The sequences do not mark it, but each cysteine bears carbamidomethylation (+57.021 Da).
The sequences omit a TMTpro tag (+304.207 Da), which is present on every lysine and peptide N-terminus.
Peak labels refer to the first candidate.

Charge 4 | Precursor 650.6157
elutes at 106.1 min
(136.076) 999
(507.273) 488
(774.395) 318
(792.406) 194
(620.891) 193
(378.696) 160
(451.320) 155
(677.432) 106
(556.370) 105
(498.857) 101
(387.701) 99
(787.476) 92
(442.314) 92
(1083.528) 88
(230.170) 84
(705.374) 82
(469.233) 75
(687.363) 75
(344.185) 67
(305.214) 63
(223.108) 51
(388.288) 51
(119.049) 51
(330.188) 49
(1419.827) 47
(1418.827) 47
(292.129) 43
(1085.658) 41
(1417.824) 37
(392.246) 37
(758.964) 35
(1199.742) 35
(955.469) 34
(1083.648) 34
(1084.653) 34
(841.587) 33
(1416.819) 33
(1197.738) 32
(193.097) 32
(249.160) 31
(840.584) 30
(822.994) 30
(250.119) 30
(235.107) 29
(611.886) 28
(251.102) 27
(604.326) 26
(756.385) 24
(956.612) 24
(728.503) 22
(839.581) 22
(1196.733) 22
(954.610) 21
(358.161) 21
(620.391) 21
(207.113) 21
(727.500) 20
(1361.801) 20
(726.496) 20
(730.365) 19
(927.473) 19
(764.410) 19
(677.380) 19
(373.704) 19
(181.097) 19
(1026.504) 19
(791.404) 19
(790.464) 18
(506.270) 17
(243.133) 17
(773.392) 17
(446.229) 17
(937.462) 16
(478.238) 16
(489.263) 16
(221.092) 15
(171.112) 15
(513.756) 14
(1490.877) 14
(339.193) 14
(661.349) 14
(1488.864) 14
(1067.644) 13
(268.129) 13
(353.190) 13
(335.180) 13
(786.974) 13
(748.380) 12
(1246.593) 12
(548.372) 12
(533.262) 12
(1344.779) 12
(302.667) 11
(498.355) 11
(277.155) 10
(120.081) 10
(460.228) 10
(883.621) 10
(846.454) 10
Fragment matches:
451.320: y1 +K
883.621: y2 +K
442.314: y2^2
498.857: y3^2 +L
556.370: y4^2 +D
620.891: y5^2 +E
677.432: y6^2 +I
758.964: y7^2 +Y
787.476: y8^2 +G
822.994: y9^2 +A
392.246: b1 +S
507.273: b2 +D
604.326: b3 +P
705.374: b4 +T
792.406: b5 +S
955.469: b6 +Y
1026.504: b7 +A
1083.528: b8 +G
1246.593: b9 +Y
611.886: y5-H2O^2
489.263: b2-H2O
687.363: b4-H2O
774.395: b5-H2O
937.462: b6-H2O
677.380: a4
764.410: a5
927.473: a6
193.097: int(GY-CO)
207.113: int(YA-CO)
221.092: int(GY)
223.108: int(SY-CO)
235.107: int(YA)
243.133: int(IE)
249.160: int(YI-CO)
251.102: int(SY)
277.155: int(YI)
292.129: int(YAG)
358.161: int(IED)
790.464: int(EDLK)
136.076: imm. Y
305.214: cleaved tag
Potential peptides:
1. SDPTSYAGYIEDLKK (99%)
Modifications: only the fixed ones | Molecular formula: C99[13C]21H190N20[15N]6O36 | Precursor error: -1.0 ppm | Share of listed intensity explained: 69% | Bonds covered: 14 of 14 | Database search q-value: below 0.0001 | Taxon: Homo sapiens

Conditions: Species sampled: Homo sapiens. Digestion: trypsin. The measurements used Orbitrap Exploris 480 as the mass spectrometer and HCD for fragmentation.